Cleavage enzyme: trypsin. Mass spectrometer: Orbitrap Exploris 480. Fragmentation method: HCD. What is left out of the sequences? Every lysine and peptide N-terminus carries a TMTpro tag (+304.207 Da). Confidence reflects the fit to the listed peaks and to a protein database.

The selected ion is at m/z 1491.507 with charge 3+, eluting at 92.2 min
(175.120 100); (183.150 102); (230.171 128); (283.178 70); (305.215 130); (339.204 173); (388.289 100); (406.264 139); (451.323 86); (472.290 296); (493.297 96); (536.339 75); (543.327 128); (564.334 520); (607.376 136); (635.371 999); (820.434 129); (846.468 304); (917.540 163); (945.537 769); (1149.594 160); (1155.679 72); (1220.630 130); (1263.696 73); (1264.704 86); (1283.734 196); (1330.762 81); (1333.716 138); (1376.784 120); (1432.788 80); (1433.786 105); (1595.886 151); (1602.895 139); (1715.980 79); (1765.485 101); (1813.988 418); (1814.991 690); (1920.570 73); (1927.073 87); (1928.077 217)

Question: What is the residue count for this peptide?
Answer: 37 residues.

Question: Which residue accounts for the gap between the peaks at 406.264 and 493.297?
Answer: Gap of 87.033 observed, consistent with residue mass 87.032 for serine (S).

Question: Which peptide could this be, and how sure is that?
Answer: TSAAPGGVPLQPQDLEFTKLPNGLVIASLENYAPLSR (prob. 99%)

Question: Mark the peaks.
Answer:
y1	175.120
cleaved tag	305.215
int PLQ	339.204
b1	406.264
y4	472.290
b2	493.297
a3	536.339
y5	543.327
b3	564.334
a4	607.376
b4	635.371
y7	820.434
b7	846.468
a8	917.540
b8	945.537
y10	1149.594
b10	1155.679
y11	1220.630
b19-H2O++	1264.704
b11	1283.734
y12	1333.716
y13	1432.788
y13 isotope	1433.786
y15	1602.895
y17	1813.988
y17 isotope	1814.991
y18	1927.073

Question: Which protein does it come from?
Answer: Cytochrome b-c1 complex subunit 2, mitochondrial (Uqcrc2, Q9DB77), residues 24 to 60.

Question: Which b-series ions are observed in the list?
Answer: b1, b2, b3, b4, b7, b8, b10 and b11.

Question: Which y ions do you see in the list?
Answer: y1, y4, y5, y7, y10, y11, y12, y13, y15, y17 and y18.